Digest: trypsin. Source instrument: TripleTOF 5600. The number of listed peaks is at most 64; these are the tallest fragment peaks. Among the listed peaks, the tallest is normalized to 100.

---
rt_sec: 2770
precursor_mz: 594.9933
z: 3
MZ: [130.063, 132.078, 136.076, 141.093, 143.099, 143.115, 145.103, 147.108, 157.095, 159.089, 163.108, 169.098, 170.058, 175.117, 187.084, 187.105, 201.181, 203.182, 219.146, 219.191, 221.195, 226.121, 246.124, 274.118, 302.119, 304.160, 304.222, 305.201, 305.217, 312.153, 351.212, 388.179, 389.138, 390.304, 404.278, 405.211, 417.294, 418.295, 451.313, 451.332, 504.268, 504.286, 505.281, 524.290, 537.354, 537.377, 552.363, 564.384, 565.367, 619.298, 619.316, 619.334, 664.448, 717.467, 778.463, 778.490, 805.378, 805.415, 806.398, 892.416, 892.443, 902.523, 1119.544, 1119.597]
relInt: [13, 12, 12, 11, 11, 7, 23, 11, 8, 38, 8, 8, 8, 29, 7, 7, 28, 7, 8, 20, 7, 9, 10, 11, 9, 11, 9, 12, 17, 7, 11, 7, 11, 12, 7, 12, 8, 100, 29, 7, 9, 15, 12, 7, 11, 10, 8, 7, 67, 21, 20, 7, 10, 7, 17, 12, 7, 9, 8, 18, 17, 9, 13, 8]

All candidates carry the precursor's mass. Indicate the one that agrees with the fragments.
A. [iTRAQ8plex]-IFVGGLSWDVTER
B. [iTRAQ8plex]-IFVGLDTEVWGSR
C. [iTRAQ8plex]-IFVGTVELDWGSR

(A)
Series b and y, matched ions: 11 for A, 4 for B and 4 for C.

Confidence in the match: 0.99
Fragment assignments: 418.30 [b1], 565.37 [b2], 159.09 [Imm-W], 175.12 [y1], 619.30 [y5], 892.42 [y7], 778.46 [b5], 504.29 [y4], 1119.54 [y10], 390.30 [a1], 405.21 [y3], 274.12 [internal SW], 304.16 [y2], 537.38 [a2], 246.12 [internal SW-CO], 157.10 [internal VG], 388.18 [y3-NH3], 805.38 [y6]